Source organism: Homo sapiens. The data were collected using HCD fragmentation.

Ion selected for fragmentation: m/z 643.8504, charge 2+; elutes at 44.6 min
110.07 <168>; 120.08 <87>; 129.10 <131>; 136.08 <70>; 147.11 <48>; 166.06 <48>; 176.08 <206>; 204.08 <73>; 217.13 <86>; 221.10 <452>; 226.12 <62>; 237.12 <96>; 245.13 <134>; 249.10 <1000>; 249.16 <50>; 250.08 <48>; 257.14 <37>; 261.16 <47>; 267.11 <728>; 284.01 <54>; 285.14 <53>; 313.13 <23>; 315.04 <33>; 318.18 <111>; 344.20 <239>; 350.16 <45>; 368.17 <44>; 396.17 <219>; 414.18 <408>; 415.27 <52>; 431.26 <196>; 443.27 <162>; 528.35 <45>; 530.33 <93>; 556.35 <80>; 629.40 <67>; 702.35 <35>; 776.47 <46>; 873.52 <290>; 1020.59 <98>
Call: EHFPFVVLGNK, 99%
Modifications: none; Precursor error: +3.4 ppm; Bonds covered: 9 of 10; Protein match: Ras-related protein Rab-9B (RAB9B, Q9NP90); Precursor neutral mass: 1285.686 Da
Interpreted peaks: 249.10 b2-18, 267.11 b2, 414.18 b3, 873.52 y8, 344.20 internal PFV, 396.17 b3-18, 431.26 y4, 110.07 Imm-H, 443.27 internal PFVV, 245.13 internal FP, 129.10 y1-18, 318.18 y3, 1020.59 y9, 530.33 y5, 120.08 Imm-F, 217.13 internal FP-28, 556.35 internal PFVVL, 629.40 y6, 285.14 internal HF, 147.11 y1, 261.16 y2, 776.47 y7, 257.14 internal HF-28